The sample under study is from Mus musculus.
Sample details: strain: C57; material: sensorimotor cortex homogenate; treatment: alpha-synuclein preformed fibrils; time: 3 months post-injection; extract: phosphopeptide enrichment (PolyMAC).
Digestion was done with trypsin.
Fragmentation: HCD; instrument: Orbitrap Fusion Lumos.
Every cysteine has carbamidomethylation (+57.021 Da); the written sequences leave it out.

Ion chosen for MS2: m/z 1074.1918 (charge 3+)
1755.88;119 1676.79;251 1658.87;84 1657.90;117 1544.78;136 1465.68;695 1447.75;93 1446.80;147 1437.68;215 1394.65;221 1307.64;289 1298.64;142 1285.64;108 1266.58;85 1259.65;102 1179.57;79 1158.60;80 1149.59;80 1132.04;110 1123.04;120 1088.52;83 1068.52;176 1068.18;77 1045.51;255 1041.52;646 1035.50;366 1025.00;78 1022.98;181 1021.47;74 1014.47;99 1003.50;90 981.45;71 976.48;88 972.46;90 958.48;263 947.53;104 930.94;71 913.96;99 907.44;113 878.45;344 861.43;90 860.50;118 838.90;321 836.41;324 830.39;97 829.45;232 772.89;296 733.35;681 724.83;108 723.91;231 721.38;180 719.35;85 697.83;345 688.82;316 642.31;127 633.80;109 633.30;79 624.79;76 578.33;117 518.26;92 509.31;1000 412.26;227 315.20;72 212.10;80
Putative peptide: REHANIDAQSGSQAPNPSTTISPGKS(+79.97)PPPAK
Est. probability: 99%
Calculated monoisotopic mass: 3219.5310 Da; Protein: NAD-dependent protein deacetylase sirtuin-2 (Sirt2, Q8VDQ8); Residues: 347-377; Order not fixed by the main ion series: R1-I6, S10-G11, P15-N16, P17-S18, G24-S26, P29-K31
Fragment assignments: y5+ 509.31, b14+ 1465.68, b14++ 733.35, parent-H3PO4+++ 1041.52, b9+ 1035.50, b13++ 697.83, b7+ 836.41, b16++ 838.90, b13-H2O++ 688.82, y15++ 772.89, b26-H3PO4++ 1307.64, y9+ 958.48, y10+ 1045.51, b16+ 1676.79, y17-H3PO4++ 829.45, y15-H3PO4++ 723.91, y4+ 412.26, b13+ 1394.65, a14+ 1437.68, b20-H2O++ 1022.98, b6+ 721.38, parent-NH3+++ 1068.52, y15-H3PO4+ 1446.80, y26-NH3++ 1298.64, y15+ 1544.78, b22-H2O++ 1123.04, y17+ 1755.88, y9-H3PO4+ 860.50, y6-H3PO4+ 578.33, y17-H3PO4+ 1657.90, b8+ 907.44, b22++ 1132.04, b12++ 633.80, b14-NH3++ 724.83, y10-H3PO4+ 947.53, y12+ 1259.65, y18++ 913.96, b9++ 518.26, y8+ 861.43, b19-H2O++ 972.46, b12+ 1266.58, b21++ 1088.52, y11+ 1158.60, internal-PN 212.10, b11+ 1179.57, parent-H2O+++ 1068.18, b12-H2O++ 624.79, y3+ 315.20, b18++ 930.94, b19++ 981.45